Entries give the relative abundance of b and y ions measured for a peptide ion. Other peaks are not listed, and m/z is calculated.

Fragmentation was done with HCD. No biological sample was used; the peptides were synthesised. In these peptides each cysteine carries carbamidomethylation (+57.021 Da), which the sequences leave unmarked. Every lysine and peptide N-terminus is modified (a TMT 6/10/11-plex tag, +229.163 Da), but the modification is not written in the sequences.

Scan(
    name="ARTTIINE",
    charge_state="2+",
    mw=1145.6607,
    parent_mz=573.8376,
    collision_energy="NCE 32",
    mz=[148.06, 262.10, 301.21, 330.21, 375.19, 386.75, 443.29, 457.31, 500.31, 659.40, 772.49, 846.47, 885.57, 999.61],
    intensity=[100, 519, 20, 110, 100, 250, 559, 40, 999, 20, 230, 20, 270, 60],
    ann=["y1", "y2", "b1", "b4++", "y3", "b5++", "b6++", "b2", "b7++", "b4", "b5", "y7", "b6", "b7"]
)

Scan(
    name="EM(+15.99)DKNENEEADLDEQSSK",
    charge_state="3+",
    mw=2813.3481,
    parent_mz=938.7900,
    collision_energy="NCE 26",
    mz=[359.21, 376.28, 463.31, 489.77, 550.34, 611.31, 621.28, 668.33, 678.40, 732.86, 797.38, 807.44, 832.90, 890.41, 922.47, 946.95, 1004.46, 1035.55, 1068.99, 1097.55, 1133.02, 1150.58, 1176.53, 1221.62, 1593.75],
    intensity=[70, 100, 120, 50, 230, 180, 330, 50, 230, 200, 410, 490, 230, 999, 230, 250, 549, 310, 190, 410, 130, 60, 60, 120, 40],
    ann=["b1", "y1", "y2", "b4++", "y3", "y9++", "b3", "b7++", "y4", "b8++", "y12++", "y5", "b10++", "b11++", "y6", "b12++", "b13++", "y7", "b14++", "y15++", "b15++", "y8", "b16++", "y9", "y12"]
)

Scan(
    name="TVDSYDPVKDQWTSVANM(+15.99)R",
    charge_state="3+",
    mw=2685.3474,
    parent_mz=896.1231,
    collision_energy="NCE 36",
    mz=[175.12, 331.22, 430.29, 507.23, 545.31, 632.35, 732.41, 789.92, 790.91, 794.38, 795.41, 840.44, 853.95, 888.97, 910.44, 946.48, 946.99, 980.46, 997.52, 1007.49, 1041.03, 1071.53, 1090.57, 1106.56, 1108.52, 1126.09, 1183.11, 1223.55, 1256.63],
    intensity=[151, 139, 105, 12, 395, 93, 70, 267, 35, 23, 81, 35, 93, 244, 999, 12, 58, 12, 46, 23, 58, 12, 58, 46, 35, 35, 23, 23, 23],
    ann=["y1", "b1", "b2", "y4", "b3", "b4", "b9++", "b10++", "y11++", "y7", "b5", "y12++", "b11++", "y13++", "b6", "y14++", "b12++", "y8", "b13++", "b7", "b14++", "y16++", "b15++", "b8", "y9", "b16++", "b17++", "y10", "b18++"]
)

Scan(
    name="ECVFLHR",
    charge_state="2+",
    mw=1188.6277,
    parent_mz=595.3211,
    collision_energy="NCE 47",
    mz=[175.12, 312.18, 359.21, 425.26, 519.24, 572.33, 618.31, 671.40, 765.38, 831.43, 878.46],
    intensity=[999, 150, 290, 60, 719, 50, 609, 30, 430, 80, 70],
    ann=["y1", "y2", "b1", "y3", "b2", "y4", "b3", "y5", "b4", "y6", "b5"]
)

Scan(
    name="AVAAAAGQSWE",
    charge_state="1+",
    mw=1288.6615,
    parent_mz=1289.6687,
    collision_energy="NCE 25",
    mz=[301.21, 334.14, 400.28, 421.17, 471.31, 542.35, 549.23, 606.25, 613.39, 677.29, 684.42, 741.45, 748.33, 819.36, 869.50, 890.40, 956.54, 989.47, 1142.62],
    intensity=[130, 20, 360, 20, 390, 619, 20, 20, 939, 50, 999, 380, 60, 60, 839, 60, 669, 50, 270],
    ann=["b1", "y2", "b2", "y3", "b3", "b4", "y4", "y5", "b5", "y6", "b6", "b7", "y7", "y8", "b8", "y9", "b9", "y10", "b10"]
)

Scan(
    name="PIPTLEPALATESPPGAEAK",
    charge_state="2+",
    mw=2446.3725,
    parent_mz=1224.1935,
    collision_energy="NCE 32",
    mz=[327.22, 376.28, 440.31, 447.31, 537.36, 576.36, 638.41, 647.39, 704.41, 751.49, 784.43, 801.47, 880.53, 898.52, 985.55, 1004.54, 1048.62, 1114.59, 1161.71, 1232.75, 1286.68, 1333.79, 1399.76, 1462.84, 1549.87, 1567.85],
    intensity=[30, 190, 999, 210, 10, 100, 100, 30, 30, 180, 20, 100, 589, 629, 210, 20, 60, 50, 80, 60, 80, 20, 20, 40, 60, 100],
    ann=["b1", "y1", "b2", "y2", "b3", "y3", "b4", "y4", "y5", "b5", "y14++", "y6", "b6", "y7", "y8", "y18++", "b8", "y9", "b9", "b10", "y11", "b11", "y12", "b12", "b13", "y14"]
)

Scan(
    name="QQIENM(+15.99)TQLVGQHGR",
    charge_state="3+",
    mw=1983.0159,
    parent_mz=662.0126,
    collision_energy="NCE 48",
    mz=[175.12, 232.14, 327.18, 358.23, 369.20, 486.29, 497.26, 554.28, 599.37, 653.35, 728.41, 766.43, 842.46, 894.49, 995.54],
    intensity=[330, 200, 10, 579, 130, 999, 40, 330, 360, 260, 280, 140, 220, 30, 30],
    ann=["y1", "y2", "y6++", "b1", "y3", "b2", "y4", "y5", "b3", "y6", "b4", "y7", "b5", "y8", "y9"]
)

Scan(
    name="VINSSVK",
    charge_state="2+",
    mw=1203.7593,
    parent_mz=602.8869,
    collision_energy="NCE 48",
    mz=[329.24, 376.28, 442.32, 475.34, 556.37, 562.38, 643.40, 649.41, 730.43, 763.45, 829.50, 876.54],
    intensity=[999, 549, 300, 150, 240, 140, 140, 120, 120, 140, 30, 100],
    ann=["b1", "y1", "b2", "y2", "b3", "y3", "b4", "y4", "b5", "y5", "b6", "y6"]
)